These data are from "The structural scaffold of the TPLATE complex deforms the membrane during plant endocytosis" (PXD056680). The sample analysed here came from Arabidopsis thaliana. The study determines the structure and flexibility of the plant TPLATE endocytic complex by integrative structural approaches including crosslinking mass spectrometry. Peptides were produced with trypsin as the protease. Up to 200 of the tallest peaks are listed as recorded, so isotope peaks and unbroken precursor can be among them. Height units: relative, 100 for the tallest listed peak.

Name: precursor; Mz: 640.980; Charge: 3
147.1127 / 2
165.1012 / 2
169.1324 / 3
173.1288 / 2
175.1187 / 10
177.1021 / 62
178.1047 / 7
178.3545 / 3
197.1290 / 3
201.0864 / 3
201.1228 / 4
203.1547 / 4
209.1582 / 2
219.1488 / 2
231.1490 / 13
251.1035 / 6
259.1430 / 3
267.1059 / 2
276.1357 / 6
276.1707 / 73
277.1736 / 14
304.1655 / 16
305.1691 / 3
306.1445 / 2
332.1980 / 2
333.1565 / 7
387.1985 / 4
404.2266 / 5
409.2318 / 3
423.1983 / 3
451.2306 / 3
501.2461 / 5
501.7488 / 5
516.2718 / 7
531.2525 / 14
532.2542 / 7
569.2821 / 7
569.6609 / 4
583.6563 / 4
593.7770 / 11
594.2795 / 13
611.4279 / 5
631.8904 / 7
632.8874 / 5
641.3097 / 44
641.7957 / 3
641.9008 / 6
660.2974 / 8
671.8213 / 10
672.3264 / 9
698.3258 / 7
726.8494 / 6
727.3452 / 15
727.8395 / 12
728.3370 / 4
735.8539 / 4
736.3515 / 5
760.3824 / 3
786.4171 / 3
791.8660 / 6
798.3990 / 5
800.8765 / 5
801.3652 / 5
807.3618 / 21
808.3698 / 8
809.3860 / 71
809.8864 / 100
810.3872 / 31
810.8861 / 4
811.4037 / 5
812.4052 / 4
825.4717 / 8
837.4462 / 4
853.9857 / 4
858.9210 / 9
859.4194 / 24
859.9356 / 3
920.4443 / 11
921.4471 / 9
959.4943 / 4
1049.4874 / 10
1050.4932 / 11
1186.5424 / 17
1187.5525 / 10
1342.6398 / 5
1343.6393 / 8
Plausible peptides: {"[+57.0215]-FVFQGVHEIFEGSPDR": 0.80}
Measured neutral mass: 1919.918 Da
Assignments: 175.1187: y1 | 177.1021: a1 | 178.1047: a1 13C | 276.1357: internal-FQ | 276.1707: a2 | 277.1736: a2 13C | 304.1655: b2 | 305.1691: b2 13C | 333.1565: internal-FQG | 387.1985: y3 | 423.1983: internal-GVHE | 451.2306: b3 | 501.2461: b8²⁺ | 501.7488: b8²⁺ 13C | 531.2525: y5 | 532.2542: y5 13C | 593.7770: y10²⁺ | 594.2795: y10²⁺ 13C | 660.2974: y6 | 671.8213: y12²⁺ | 672.3264: y12²⁺ 13C | 726.8494: y13-H2O²⁺ | 727.3452: y13-NH3²⁺ | 735.8539: y13²⁺ | 736.3515: y13²⁺ 13C | 800.8765: y14-NH3²⁺ | 807.3618: y7 | 808.3698: y7 13C | 809.3860: y14²⁺ | 809.8864: y14²⁺ 13C | 810.3872: y14²⁺ 13C2 | 810.8861: y14²⁺ 13C3 | 858.9210: y15²⁺ | 920.4443: y8 | 921.4471: y8 13C | 1049.4874: y9 | 1050.4932: y9 13C | 1186.5424: y10 | 1187.5525: y10 13C | 1342.6398: y12 | 1343.6393: y12 13C